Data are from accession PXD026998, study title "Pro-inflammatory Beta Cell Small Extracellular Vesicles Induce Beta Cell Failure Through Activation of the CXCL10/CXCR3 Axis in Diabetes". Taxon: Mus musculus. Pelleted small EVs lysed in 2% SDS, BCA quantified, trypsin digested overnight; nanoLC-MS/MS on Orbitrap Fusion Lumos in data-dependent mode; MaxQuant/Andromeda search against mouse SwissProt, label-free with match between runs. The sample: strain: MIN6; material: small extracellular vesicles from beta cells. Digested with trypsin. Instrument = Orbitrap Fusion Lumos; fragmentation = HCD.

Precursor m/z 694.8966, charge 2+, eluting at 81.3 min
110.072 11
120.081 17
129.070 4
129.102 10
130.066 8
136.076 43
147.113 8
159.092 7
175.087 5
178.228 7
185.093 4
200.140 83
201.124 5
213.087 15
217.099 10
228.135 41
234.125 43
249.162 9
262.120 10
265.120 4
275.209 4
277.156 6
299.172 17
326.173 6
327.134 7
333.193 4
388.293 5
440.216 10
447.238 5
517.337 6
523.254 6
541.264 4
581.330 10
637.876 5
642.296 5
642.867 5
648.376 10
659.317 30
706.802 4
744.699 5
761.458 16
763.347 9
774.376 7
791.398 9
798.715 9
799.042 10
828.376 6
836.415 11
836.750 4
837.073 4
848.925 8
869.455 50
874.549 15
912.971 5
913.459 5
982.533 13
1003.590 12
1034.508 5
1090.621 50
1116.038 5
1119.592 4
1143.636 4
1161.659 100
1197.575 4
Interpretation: NIASEIIMEIKK (confidence 99%)
PTMs: none | Formula: C61H109N15O19S | Bond coverage: 11 of 11 | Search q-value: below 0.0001 | From protein: Endothelin-converting enzyme 1 (Ece1, Q4PZA2) | Protein positions: 461-472 | Organism: Mus musculus | Order taken from the database: none
Peak identities: 129.102 = y1-H2O+, 147.113 = y1+, 200.140 = a2+, 228.135 = b2+, 275.209 = y2+, 299.172 = b3+, 388.293 = y3+, 517.337 = y4+, 581.330 = y10++, 637.876 = y11++, 648.376 = y5+, 761.458 = y6+, 874.549 = y7+, 1003.590 = y8+, 1090.621 = y9+, 1161.659 = y10+